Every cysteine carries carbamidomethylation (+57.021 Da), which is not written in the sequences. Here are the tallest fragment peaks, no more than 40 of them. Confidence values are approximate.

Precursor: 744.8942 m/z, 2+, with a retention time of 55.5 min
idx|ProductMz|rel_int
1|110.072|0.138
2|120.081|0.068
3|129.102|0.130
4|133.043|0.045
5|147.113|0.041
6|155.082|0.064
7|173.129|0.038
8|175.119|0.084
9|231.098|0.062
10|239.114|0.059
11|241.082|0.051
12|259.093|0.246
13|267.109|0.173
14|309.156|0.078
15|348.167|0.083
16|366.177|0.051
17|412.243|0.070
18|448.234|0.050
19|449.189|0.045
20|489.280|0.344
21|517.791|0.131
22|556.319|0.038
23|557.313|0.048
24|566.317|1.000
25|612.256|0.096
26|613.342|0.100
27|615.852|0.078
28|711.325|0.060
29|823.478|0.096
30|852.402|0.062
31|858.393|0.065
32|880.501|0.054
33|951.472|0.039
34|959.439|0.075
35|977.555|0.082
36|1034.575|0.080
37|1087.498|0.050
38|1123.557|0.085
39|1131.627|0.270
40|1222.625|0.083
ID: EEVPGPGPLGGGGPLR
Estimated probability: 0.99
Competing matches: n/a
Modified residues: none
Molecular formula: C65H105N19O21
Calculated mass: 1487.7732 Da
Precursor mass error: +0.4 ppm
Bonds covered: 9 of 15
Neutral mass: 1487.774 Da
Residues whose order the peaks leave open: P8-L9, G11-L15
Peak labels:
internal-PG	155.082
y1	175.119
a2	231.098
b2-H2O	241.082
b2	259.093
internal-PGPG	309.156
y9^2	412.243
y11^2	489.280
y12^2	517.791
y6	556.319
y13^2	566.317
y7	613.342
y14^2	615.852
y9	823.478
y10	880.501
y11	977.555
y12	1034.575
y13	1131.627

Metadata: Organism: Homo sapiens. The sample: material: bladder tissue; method: LC-MS/MS, Q Exactive HF. Tandem mass spectra were obtained by HCD.